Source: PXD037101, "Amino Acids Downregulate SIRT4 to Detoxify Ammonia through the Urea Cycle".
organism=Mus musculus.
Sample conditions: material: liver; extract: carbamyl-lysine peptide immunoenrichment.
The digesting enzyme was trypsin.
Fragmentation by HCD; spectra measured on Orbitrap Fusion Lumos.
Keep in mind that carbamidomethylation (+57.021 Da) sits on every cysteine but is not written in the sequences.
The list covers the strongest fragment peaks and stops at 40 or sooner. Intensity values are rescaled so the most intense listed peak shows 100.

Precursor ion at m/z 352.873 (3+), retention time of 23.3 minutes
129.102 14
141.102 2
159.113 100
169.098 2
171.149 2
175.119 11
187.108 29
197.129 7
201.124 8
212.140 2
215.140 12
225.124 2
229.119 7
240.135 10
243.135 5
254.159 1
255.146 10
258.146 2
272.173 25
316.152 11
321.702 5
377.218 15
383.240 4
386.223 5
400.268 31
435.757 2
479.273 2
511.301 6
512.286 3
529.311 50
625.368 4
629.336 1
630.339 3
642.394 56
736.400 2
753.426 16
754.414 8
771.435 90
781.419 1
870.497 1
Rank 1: VSVEIEKPR
ID confidence: 99%
Mods: none
Theoretical neutral mass: 1055.5975 Da
Bonds covered: 8 of 8
Protein match: Ketohexokinase (Khk, P97328)
Position in protein: 168-176
Species: Mus musculus
Neutral mass: 1055.597 Da
Order not shown by the fragments: none
What each peak is: 175.119 is y1; 272.173 is y2; 400.268 is y3; 529.311 is y4; 642.394 is y5; 321.702 is y5++; 771.435 is y6; 386.223 is y6++; 435.757 is y7++; 479.273 is y8++; 187.108 is b2; 255.146 is y2-NH3; 383.240 is y3-NH3; 511.301 is y4-H2O; 512.286 is y4-NH3; 625.368 is y5-NH3; 753.426 is y6-H2O; 754.414 is y6-NH3; 377.218 is y6-H2O++; 169.098 is b2-H2O; 159.113 is a2; 201.124 is int VE-CO; 215.140 is int EI-CO; 225.124 is int EI-H2O; 229.119 is int VE; 240.135 is int EK-H2O; 243.135 is int EI; 258.146 is int EK; 316.152 is int SVE